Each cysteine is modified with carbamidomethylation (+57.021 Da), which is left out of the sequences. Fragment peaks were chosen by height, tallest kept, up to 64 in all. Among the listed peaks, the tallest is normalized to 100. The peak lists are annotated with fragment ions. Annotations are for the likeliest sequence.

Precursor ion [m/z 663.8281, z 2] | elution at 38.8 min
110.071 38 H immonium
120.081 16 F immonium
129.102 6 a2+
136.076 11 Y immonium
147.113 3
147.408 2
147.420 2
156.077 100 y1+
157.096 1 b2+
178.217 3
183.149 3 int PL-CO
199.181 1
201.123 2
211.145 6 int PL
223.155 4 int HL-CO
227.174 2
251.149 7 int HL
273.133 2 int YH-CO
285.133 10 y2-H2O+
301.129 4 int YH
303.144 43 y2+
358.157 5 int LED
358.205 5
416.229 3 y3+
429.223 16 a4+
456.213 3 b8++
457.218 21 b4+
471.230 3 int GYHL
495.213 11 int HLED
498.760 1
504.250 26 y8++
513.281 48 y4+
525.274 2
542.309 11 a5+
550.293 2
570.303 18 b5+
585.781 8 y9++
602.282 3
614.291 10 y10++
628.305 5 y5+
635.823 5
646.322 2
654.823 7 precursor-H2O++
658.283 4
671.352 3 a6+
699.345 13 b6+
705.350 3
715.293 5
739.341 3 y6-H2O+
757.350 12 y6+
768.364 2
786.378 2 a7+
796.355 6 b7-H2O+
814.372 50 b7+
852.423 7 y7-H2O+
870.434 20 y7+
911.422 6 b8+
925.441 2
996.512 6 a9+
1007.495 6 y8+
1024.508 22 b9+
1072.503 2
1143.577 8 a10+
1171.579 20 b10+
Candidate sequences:
#1 VGYHLEDPLFH (prob. 0.99)
Chemical formula: C63H87N15O17
Calculated monoisotopic mass: 1325.6404 Da
Mass error: +0.9 ppm
Backbone bonds with an ion: 10 of 10
Neutral mass: 1325.642 Da

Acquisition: The sample: run type: standard; material: synthetic tryptic peptide pool. The peptide ions were fragmented by HCD; the mass spectrometer was Orbitrap Fusion ETD. The sample consists of synthetic peptides.